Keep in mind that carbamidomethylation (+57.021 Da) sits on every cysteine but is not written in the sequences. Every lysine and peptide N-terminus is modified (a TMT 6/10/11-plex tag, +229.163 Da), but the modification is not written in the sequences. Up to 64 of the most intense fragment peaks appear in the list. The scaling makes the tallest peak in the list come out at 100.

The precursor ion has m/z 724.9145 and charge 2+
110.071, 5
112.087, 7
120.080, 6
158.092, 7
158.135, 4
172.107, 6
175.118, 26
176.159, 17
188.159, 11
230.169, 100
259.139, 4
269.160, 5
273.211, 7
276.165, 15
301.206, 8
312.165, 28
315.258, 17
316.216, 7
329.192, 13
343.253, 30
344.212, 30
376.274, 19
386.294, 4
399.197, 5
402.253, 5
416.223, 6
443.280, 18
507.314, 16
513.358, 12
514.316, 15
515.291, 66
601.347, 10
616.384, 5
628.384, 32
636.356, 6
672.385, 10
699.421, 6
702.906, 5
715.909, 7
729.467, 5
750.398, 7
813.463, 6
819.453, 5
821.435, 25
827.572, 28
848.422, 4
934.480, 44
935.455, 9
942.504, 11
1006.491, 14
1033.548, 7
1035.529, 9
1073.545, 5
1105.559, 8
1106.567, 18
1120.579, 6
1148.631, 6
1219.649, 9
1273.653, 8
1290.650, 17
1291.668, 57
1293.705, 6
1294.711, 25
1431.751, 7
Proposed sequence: LAVDANEMK (prob. 99%)
Modified residues: only the fixed ones
Molecular formula: C57[13C]8H111N13[15N]2O19S
Calculated monoisotopic mass: 1447.8110 Da
Mass error: +2.3 ppm
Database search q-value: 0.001
From protein: Hemicentin-1-like von Willebrand factor A domain-containing protein (NEMVEDRAFT_v1g242345, A7S2A9)
Species: Nematostella vectensis
Stretches of unproven order: none
Peak labels: tag ion at 230.169 | a1 at 315.258 | b1 at 343.253 | y1 at 376.274 | a2 at 386.294 | y2 at 507.314 | b3 at 513.358 | b4 at 628.384 | y3 at 636.356 | b5 at 699.421 | parent-H2O^2+ at 715.909 | y4 at 750.398 | b6 at 813.463 | y5 at 821.435 | b7 at 942.504 | y7 at 1035.529 | b8 at 1073.545 | y8 at 1106.567

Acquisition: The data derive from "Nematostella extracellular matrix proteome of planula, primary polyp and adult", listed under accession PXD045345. The sample was sourced from Nematostella vectensis. Sample details: material: decellularized mesoglea (extracellular matrix). Proteolysis: trypsin. Data acquired on Q Exactive.